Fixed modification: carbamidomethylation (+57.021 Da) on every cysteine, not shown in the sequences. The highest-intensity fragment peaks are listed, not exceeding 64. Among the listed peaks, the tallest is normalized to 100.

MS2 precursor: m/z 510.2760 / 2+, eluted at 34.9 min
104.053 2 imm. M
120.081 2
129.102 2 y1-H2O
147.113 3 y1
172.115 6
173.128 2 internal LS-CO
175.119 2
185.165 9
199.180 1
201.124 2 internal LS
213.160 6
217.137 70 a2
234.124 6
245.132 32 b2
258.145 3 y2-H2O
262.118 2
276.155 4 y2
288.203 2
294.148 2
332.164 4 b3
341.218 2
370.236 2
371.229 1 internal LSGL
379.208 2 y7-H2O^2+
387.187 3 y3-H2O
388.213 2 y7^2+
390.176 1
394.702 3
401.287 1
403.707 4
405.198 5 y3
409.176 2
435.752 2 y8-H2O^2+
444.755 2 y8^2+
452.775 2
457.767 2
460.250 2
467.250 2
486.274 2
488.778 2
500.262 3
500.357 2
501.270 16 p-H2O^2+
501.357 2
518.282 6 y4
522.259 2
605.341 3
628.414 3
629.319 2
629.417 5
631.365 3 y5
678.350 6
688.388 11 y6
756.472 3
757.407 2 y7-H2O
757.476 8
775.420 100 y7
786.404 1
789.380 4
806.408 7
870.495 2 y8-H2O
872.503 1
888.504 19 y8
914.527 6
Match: MLSGLIEEK
Confidence in the match: 0.99
Mods: none | Calculated mass: 1018.5369 Da | Mass error: +0.6 ppm | Observed mass: 1018.537 Da | Order not shown by the fragments: none

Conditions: Sample conditions: run type: standard. Peptide fragmentation: HCD. Source: synthetic peptides.